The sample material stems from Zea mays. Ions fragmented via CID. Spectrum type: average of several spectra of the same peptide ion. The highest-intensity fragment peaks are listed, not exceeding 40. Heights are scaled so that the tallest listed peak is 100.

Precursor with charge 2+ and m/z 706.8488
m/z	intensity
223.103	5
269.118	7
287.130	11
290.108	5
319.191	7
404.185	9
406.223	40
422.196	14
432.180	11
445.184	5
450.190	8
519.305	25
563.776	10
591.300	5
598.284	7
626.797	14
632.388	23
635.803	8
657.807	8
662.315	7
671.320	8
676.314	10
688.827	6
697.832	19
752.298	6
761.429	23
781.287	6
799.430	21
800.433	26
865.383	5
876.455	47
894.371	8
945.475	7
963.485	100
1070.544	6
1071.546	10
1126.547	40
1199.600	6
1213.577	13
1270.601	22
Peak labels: 319.191: y3+ | 406.223: y4+ | 519.305: y5+ | 632.388: y6+ | 761.429: y7+ | 876.455: y8+ | 963.485: y9+ | 1126.547: y10+ | 563.776: y10++ | 1213.577: y11+ | 1270.601: y12+ | 635.803: y12++ | 671.320: y13++ | 287.130: b4+ | 450.190: b5+ | 781.287: b8+ | 894.371: b9+ | 945.475: y9-H2O+ | 598.284: y11-H2O++ | 626.797: y12-H2O++ | 662.315: y13-H2O++ | 269.118: b4-H2O+ | 432.180: b5-H2O+ | 422.196: a5+ | 697.832: prec-H2O++ | 445.184: int. SDEL
Peptide: AAGSYSDELISTAK (very strong)
Modifications: none
Calculated mass: 1411.6831 Da
Stretches of unproven order: T12-K14